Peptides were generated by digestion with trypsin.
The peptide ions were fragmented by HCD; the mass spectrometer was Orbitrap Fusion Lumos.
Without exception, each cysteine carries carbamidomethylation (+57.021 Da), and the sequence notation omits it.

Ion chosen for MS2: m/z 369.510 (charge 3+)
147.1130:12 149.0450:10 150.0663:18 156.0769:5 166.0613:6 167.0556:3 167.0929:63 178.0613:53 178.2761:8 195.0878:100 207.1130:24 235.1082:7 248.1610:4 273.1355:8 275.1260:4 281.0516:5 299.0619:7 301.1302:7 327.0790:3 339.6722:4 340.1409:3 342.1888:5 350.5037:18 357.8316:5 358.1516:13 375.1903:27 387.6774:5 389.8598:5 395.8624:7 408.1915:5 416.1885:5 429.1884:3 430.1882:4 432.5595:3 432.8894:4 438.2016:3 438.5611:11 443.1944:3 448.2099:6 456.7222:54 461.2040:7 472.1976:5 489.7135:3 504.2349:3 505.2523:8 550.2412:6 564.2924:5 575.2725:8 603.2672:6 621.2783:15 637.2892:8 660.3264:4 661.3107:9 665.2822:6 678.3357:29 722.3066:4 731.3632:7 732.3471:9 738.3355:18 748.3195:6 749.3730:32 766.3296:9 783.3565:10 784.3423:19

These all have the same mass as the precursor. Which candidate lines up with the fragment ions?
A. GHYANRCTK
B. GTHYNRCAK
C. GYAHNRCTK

Candidate A: GHYANRCTK. How many b and y ions match? 13 for A, 1 for B and 8 for C.

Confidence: 0.99
What each peak is:
- y1, 147.1130
- y2, 248.1610
- y3, 408.1915
- y4, 564.2924
- y5, 678.3357
- y5++, 339.6722
- y6, 749.3730
- y6++, 375.1903
- y7++, 456.7222
- y8+++, 350.5037
- b2, 195.0878
- b3, 358.1516
- b4, 429.1884
- b7++, 430.1882
- y5-H2O, 660.3264
- y5-NH3, 661.3107
- y6-H2O, 731.3632
- y6-NH3, 732.3471
- y7-NH3++, 448.2099
- b3-H2O, 340.1409
- b8-NH3++, 472.1976
- a2, 167.0929
- internal YA-CO, 207.1130
- internal YA, 235.1082
- internal HY-CO, 273.1355
- internal HY, 301.1302
- internal ANR, 342.1888
- internal YANR, 505.2523